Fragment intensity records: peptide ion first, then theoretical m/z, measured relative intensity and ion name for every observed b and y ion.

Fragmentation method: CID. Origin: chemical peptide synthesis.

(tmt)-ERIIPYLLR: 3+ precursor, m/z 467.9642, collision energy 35
1114.682 : 11 = b7+
1001.598 : 9 = b6+
887.571 : 12 = y7+
774.487 : 12 = y6+
741.482 : 6 = b4+
661.403 : 98 = y5+
628.398 : 2 = b3+
614.387 : 66 = b8++
564.350 : 18 = y4+
557.845 : 100 = b7++
522.340 : 26 = y8++
515.314 : 2 = b2+
501.303 : 57 = b6++
419.771 : 9 = b5++
401.287 : 13 = y3+
387.747 : 2 = y6++
371.245 : 27 = b4++
359.213 : 12 = b1+
331.205 : 30 = y5++
314.703 : 26 = b3++
288.203 : 3 = y2+
258.161 : 63 = b2++
175.119 : 30 = y1+

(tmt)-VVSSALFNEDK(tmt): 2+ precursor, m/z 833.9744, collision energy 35
1338.710 : 66 = y10+
1291.673 : 100 = b10+
1239.642 : 64 = y9+
1176.646 : 23 = b9+
1152.610 : 35 = y8+
1065.578 : 27 = y7+
1047.604 : 20 = b8+
994.541 : 48 = y6+
933.561 : 33 = b7+
881.457 : 64 = y5+
786.492 : 63 = b6+
734.388 : 43 = y4+
673.408 : 55 = b5+
620.345 : 14 = y3+
602.371 : 27 = b4+
515.339 : 23 = b3+
497.774 : 3 = y6++
491.303 : 22 = y2+
428.307 : 34 = b2+
376.276 : 98 = y1+
329.239 : 41 = b1+

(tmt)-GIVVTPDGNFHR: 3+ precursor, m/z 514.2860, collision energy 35
943.438 : 5 = y8+
911.540 : 5 = b7+
842.390 : 73 = y7+
745.338 : 15 = y6+
699.460 : 100 = b5+
683.869 : 7 = b11++
630.311 : 15 = y5+
598.413 : 95 = b4+
573.289 : 5 = y4+
499.344 : 61 = b3+
459.246 : 5 = y3+
421.699 : 2 = y7++
312.178 : 5 = y2+
175.119 : 5 = y1+

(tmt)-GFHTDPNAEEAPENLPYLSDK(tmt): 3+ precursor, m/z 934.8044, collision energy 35
1851.871 : 2 = b15+
1738.787 : 1 = b14+
1475.794 : 3 = y11+
1404.757 : 29 = y10+
1398.649 : 37 = b11+
1327.612 : 9 = b10+
1214.069 : 5 = b20++
1198.569 : 5 = b9+
1185.077 : 1 = y19++
1178.662 : 6 = y8+
1156.555 : 3 = b19++
1113.039 : 13 = b18++
1069.526 : 5 = b8+
1066.023 : 4 = y17++
1064.619 : 6 = y7+
1056.497 : 5 = b17++
1008.510 : 13 = y16++
998.489 : 2 = b7+
974.966 : 5 = b16++
959.983 : 2 = y15++
951.535 : 100 = y6+
926.439 : 18 = b15++
902.962 : 11 = y14++
884.446 : 3 = b6+
869.897 : 52 = b14++
854.482 : 6 = y5+
812.876 : 13 = b13++
802.922 : 2 = y12++
787.394 : 28 = b5+
748.354 : 3 = b12++
738.401 : 8 = y11++
702.882 : 36 = y10++
699.828 : 61 = b11++
691.419 : 11 = y4+
672.367 : 3 = b4+
664.309 : 19 = b10++
654.356 : 2 = y9++
599.788 : 11 = b9++
578.335 : 15 = y3+
571.319 : 3 = b3+
535.267 : 8 = b8++
532.813 : 1 = y7++
499.748 : 3 = b7++
491.303 : 6 = y2+
476.271 : 3 = y6++
434.260 : 2 = b2+
376.276 : 12 = y1+

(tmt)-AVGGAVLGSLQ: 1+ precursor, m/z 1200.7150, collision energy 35
1054.646 : 49 = b10+
941.562 : 82 = b9+
900.515 : 2 = y10+
854.530 : 49 = b8+
801.446 : 2 = y9+
797.508 : 85 = b7+
684.424 : 100 = b6+
616.366 : 1 = y6+
585.356 : 67 = b5+
517.298 : 2 = y5+
514.319 : 24 = b4+
457.297 : 10 = b3+
400.276 : 10 = b2+

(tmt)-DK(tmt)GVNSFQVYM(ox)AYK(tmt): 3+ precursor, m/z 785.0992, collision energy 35
1433.815 : 6 = b9+
1334.747 : 6 = b8+
1206.688 : 6 = b7+
1147.602 : 6 = y7+
1059.620 : 3 = b6+
1019.543 : 12 = y6+
1005.050 : 12 = y13++
989.511 : 12 = b13++
972.588 : 6 = b5+
920.475 : 36 = y5+
907.979 : 33 = b12++
872.461 : 39 = b11++
858.545 : 6 = b4+
798.943 : 52 = b10++
759.477 : 3 = b3+
757.412 : 24 = y4+
717.411 : 91 = b9++
667.877 : 100 = b8++
610.376 : 39 = y3+
603.848 : 18 = b7++
539.339 : 30 = y2+
530.314 : 9 = b6++
486.798 : 6 = b5++
376.276 : 15 = y1+
345.197 : 6 = b1+

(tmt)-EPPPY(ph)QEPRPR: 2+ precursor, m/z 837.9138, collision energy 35
1403.656 : 1 = b9+
1316.615 : 85 = y10+
1219.562 : 22 = y9+
1150.502 : 13 = b7+
1122.509 : 8 = y8+
1025.456 : 1 = y7+
1021.459 : 1 = b6+
782.427 : 2 = y6+
702.332 : 2 = b9++
658.811 : 100 = y10++
654.368 : 2 = y5+
650.371 : 3 = b4+
610.285 : 37 = y9++
561.758 : 11 = y8++
553.318 : 2 = b3+
525.326 : 24 = y4+
513.232 : 3 = y7++
456.266 : 4 = b2+
359.213 : 59 = b1+
272.172 : 2 = y2+

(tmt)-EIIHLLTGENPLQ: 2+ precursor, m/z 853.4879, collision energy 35
1349.763 : 44 = b10+
1235.720 : 22 = b9+
1234.679 : 3 = y11+
1121.595 : 9 = y10+
1106.677 : 3 = b8+
1049.656 : 14 = b7+
984.536 : 4 = y9+
948.608 : 35 = b6+
871.452 : 6 = y8+
835.524 : 29 = b5+
780.453 : 100 = b12++
758.368 : 25 = y7+
723.911 : 79 = b11++
722.440 : 18 = b4+
675.385 : 83 = b10++
674.385 : 1 = y12++
657.320 : 5 = y6+
618.363 : 17 = b9++
585.381 : 15 = b3+
553.842 : 2 = b8++
525.331 : 4 = b7++
474.808 : 2 = b6++
472.297 : 7 = b2+
471.256 : 8 = y4+
359.213 : 2 = b1+
357.213 : 18 = y3+

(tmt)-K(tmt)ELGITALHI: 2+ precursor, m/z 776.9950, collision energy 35
1284.829 : 52 = b8+
1171.745 : 16 = b7+
1100.708 : 6 = b6+
999.660 : 11 = b5+
966.562 : 1 = y9+
886.576 : 3 = b4+
837.519 : 3 = y8+
829.555 : 4 = b3+
724.435 : 3 = y7+
716.471 : 6 = b2+
711.448 : 99 = b9++
642.918 : 100 = b8++
587.428 : 21 = b1+
586.376 : 48 = b7++
554.330 : 4 = y5+
550.858 : 14 = b6++
500.334 : 4 = b5++
453.282 : 2 = y4+
382.245 : 3 = y3+
269.161 : 12 = y2+

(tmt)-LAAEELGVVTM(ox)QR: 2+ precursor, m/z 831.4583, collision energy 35
1319.662 : 33 = y12+
1111.656 : 33 = b9+
1048.546 : 33 = y9+
1012.588 : 67 = b8+
919.503 : 33 = y8+
913.519 : 67 = b7+
856.498 : 67 = b6+
806.419 : 67 = y7+
743.414 : 100 = b5+
614.371 : 67 = b4+
414.291 : 33 = b2+
343.254 : 33 = b1+

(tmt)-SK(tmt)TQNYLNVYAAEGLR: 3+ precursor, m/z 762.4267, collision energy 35
1382.706 : 3 = y12+
1293.757 : 2 = b7+
1268.663 : 4 = y11+
1180.673 : 2 = b6+
1105.600 : 15 = y10+
1056.080 : 9 = b15++
1017.609 : 3 = b5+
999.538 : 9 = b14++
992.516 : 34 = y9+
985.039 : 4 = y15++
971.028 : 14 = b13++
906.506 : 14 = b12++
903.566 : 3 = b4+
878.473 : 15 = y8+
870.988 : 22 = b11++
835.469 : 22 = b10++
806.410 : 2 = y14++
779.405 : 34 = y7+
775.508 : 2 = b3+
753.938 : 16 = b9++
704.403 : 100 = b8++
691.857 : 3 = y12++
674.460 : 3 = b2+
647.382 : 40 = b7++
634.835 : 4 = y11++
616.341 : 15 = y6+
590.840 : 60 = b6++
545.304 : 7 = y5+
509.308 : 26 = b5++
496.762 : 2 = y9++
474.267 : 3 = y4+
452.287 : 9 = b4++
439.740 : 1 = y8++
388.258 : 3 = b3++
345.224 : 13 = y3+
337.734 : 2 = b2++
317.202 : 1 = b1+

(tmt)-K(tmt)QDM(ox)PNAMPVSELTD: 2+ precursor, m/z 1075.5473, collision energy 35
1586.844 : 3 = b10+
1390.722 : 68 = b8+
1320.581 : 15 = y12+
1259.682 : 12 = b7+
1188.645 : 6 = b6+
1173.546 : 12 = y11+
1009.029 : 21 = b14++
977.549 : 44 = b4+
958.505 : 26 = b13++
901.963 : 50 = b12++
891.413 : 9 = y8+
837.441 : 9 = b11++
830.514 : 100 = b3+
793.925 : 26 = b10++
760.372 : 41 = y7+
744.391 : 3 = b9++
715.487 : 6 = b2+
695.865 : 38 = b8++
630.345 : 12 = b7++
587.428 : 6 = b1+